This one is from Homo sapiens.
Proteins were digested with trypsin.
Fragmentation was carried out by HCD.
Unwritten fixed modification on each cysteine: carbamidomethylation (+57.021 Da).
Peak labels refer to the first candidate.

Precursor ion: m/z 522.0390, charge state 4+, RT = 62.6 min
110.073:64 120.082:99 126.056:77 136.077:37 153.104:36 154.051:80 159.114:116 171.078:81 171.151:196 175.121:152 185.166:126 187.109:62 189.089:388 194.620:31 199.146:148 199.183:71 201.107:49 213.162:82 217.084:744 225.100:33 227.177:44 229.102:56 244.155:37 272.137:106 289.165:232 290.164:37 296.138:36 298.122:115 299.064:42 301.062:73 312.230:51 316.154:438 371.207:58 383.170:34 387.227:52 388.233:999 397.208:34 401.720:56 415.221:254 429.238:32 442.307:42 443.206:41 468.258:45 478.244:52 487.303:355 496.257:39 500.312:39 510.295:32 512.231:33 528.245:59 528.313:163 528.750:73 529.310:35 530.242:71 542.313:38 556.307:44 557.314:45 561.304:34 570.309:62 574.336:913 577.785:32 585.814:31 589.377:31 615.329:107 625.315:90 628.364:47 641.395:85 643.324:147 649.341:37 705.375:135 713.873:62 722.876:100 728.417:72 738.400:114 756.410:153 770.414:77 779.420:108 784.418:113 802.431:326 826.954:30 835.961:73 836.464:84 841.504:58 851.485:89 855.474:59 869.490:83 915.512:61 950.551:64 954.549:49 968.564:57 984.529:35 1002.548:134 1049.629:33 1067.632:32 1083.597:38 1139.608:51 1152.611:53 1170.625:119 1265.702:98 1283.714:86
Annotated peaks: {"175.121": "y1+ +R", "289.165": "y2+ +N", "388.233": "y3+ +V", "194.620": "y3++", "487.303": "y4+ +V", "244.155": "y4++", "574.336": "y5+ +S", "705.375": "y6+ +M", "802.431": "y7+ +P", "401.720": "y7++", "915.512": "y8+ +L", "1002.548": "y9+ +S", "1139.608": "y10+ +H", "570.309": "y10++", "649.341": "y12++ +SA", "722.876": "y13++ +F", "779.420": "y14++ +L", "835.961": "y15++ +I", "217.084": "b2+ +SE", "316.154": "b3+ +V", "415.221": "b4+ +V", "528.313": "b5+ +I", "641.395": "b6+ +L", "1083.597": "b10+", "1170.625": "b11+ +S", "585.814": "b11++", "1283.714": "b12+ +L", "756.410": "b14++ +PM", "272.137": "y2-NH3+", "371.207": "y3-NH3+", "557.314": "y5-NH3+", "784.418": "y7-H2O+", "984.529": "y9-H2O+", "561.304": "y10-H2O++", "713.873": "y13-H2O++", "770.414": "y14-H2O++", "826.954": "y15-H2O++", "397.208": "b4-H2O+", "510.295": "b5-H2O+", "1152.611": "b11-H2O+", "1265.702": "b12-H2O+", "189.089": "a2+", "387.227": "a4+", "500.312": "a5+", "159.114": "internal SV-CO", "171.151": "internal VV-CO", "185.166": "internal VI-CO", "187.109": "internal SV", "199.146": "internal VV", "199.183": "internal IL-CO", "201.107": "internal PM-CO", "213.162": "internal VI", "225.100": "internal HS", "227.177": "internal IL", "229.102": "internal PM", "296.138": "internal SAH", "312.230": "internal VVI", "383.170": "internal SAHS", "443.206": "internal FSAH", "110.073": "H immonium", "120.082": "F immonium", "836.464": "y15++ isotope"}
Proposed peptide: SEVVILFSAHSLPMSVVNR - almost certain
Elemental formula: C93H153N25O27S | Theoretical neutral mass: 2084.1088 Da | Share of listed intensity explained: 79% | Cleavages seen: 16 of 18 | From protein: Ferrochelatase, mitochondrial (FECH, P22830) | Protein positions: 254-272